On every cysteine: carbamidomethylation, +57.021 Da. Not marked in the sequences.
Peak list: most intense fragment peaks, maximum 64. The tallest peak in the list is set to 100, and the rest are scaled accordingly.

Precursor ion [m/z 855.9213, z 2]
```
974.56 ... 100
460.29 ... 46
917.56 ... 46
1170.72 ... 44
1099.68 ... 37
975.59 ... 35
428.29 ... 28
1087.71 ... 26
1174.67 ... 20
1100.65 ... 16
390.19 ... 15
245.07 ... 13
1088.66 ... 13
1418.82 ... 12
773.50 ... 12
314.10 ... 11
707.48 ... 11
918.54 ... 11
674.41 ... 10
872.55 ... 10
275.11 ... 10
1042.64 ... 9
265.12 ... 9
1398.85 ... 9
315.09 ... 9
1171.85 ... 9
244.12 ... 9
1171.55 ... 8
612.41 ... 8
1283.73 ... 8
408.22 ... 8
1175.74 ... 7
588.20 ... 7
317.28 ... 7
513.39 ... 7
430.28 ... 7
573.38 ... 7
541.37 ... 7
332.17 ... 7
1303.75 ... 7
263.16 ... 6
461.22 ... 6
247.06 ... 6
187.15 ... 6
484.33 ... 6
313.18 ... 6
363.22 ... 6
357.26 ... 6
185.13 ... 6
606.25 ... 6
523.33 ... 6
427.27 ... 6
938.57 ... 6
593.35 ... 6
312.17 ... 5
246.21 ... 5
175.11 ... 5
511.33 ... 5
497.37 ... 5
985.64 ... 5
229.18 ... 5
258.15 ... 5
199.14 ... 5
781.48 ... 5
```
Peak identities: 175.11 (y1) | 246.21 (y2) | 317.28 (y3) | 430.28 (y4) | 593.35 (y5) | 707.48 (y6) | 917.56 (y8) | 974.56 (y9) | 1087.71 (y10) | 1174.67 (y11) | 1303.75 (y12) | 1418.82 (y13) | 408.22 (b3) | 229.18 (y2-NH3) | 275.11 (b2-H2O) | 390.19 (b3-H2O) | 606.25 (b5-H2O) | 265.12 (a2) | 918.54 (y8 13C) | 975.59 (y9 13C) | 1088.66 (y10 13C) | 1175.74 (y11 13C)
Possible identities:
  EYDESLGPINYLAAR: firm, 99%
Mods: none
Mass error: +1.2 ppm
Share of listed intensity explained: 46%
Bonds covered: 12 of 14
Protein's organism: Nitrosopumilus maritimus

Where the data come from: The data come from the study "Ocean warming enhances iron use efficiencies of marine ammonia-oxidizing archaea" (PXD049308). Sampled organism(s): Nitrosopumilus maritimus SCM1. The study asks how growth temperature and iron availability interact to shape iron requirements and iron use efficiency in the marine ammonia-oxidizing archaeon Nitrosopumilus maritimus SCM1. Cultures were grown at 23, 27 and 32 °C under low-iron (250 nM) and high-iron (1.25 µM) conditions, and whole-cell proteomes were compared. Proteolysis: trypsin. The instrument was Orbitrap Fusion. The fragment scans are low resolution (about ±0.5 m/z).